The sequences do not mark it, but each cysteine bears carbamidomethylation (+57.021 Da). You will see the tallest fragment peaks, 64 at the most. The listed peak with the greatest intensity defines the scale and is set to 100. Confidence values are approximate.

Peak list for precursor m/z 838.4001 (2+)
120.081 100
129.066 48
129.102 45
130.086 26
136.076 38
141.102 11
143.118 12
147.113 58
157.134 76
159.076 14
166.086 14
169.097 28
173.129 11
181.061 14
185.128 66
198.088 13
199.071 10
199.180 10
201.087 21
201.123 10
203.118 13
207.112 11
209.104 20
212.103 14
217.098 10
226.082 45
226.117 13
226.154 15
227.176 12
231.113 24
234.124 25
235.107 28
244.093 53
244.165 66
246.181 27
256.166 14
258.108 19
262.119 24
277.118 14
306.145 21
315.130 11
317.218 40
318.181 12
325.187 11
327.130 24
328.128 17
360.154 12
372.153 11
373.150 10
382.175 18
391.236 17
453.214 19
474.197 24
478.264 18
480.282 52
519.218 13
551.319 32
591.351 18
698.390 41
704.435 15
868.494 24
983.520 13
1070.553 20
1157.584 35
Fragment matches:
- Imm-F, 120.081
- b2, 129.066
- y1-H2O, 129.102
- y1-NH3, 130.086
- Imm-Y, 136.076
- y1, 147.113
- y2, 246.181
- b3, 258.108
- internal AYA, 306.145
- internal AEN, 315.130
- y3, 317.218
- internal GIF, 318.181
- b4, 372.153
- internal FAY, 382.175
- internal FAYA, 453.214
- y4, 480.282
- b5, 519.218
- y5, 551.319
- y6, 698.390
- y8, 868.494
- y9, 983.520
- y10, 1070.553
- y11, 1157.584
Proposed sequence: GAENFSSDGIFAYAVK (confidence 0.99)
Calculated monoisotopic mass: 1674.7890 Da
Bond coverage: 13 of 15
Taxon: Treponema denticola
Observed mass: 1674.786 Da

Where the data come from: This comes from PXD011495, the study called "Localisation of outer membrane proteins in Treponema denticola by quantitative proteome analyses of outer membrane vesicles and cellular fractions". This sample is of Treponema denticola ATCC 35405 origin. Sample details: strain: ATCC 35405. The peptides come from proteins digested with trypsin. What were the spectra measured on? Q Exactive.